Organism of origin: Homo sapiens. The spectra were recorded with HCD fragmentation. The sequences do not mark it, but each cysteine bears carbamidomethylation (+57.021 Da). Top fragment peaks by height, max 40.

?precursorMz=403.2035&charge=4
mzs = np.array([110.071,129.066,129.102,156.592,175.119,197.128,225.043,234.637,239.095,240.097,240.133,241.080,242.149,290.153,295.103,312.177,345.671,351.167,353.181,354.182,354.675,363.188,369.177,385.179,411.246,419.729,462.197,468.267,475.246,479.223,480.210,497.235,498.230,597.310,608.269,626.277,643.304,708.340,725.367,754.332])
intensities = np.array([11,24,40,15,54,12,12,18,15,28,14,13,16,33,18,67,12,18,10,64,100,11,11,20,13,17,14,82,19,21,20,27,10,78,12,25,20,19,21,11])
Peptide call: EQKEEQLQEGVHR (prob. 0.99)
Modifications: none; Elemental formula: C66H108N22O25; Precursor mass error: -0.4 ppm; Bonds covered: 7 of 12
Peak identities: 175.119 = y1, 312.177 = y2, 156.592 = y2++, 411.246 = y3, 468.267 = y4, 234.637 = y4++, 597.310 = y5, 725.367 = y6, 363.188 = y6++, 419.729 = y7++, 290.153 = y5-H2O++, 708.340 = y6-NH3, 354.182 = y6-H2O++, 354.675 = y6-NH3++, 475.246 = y8-NH3++, 240.097 = b2-H2O, 241.080 = b2-NH3, 369.177 = b3-NH3, 497.235 = b4-H2O, 626.277 = b5-H2O, 754.332 = b6-H2O, 242.149 = int. QL, 110.071 = imm. H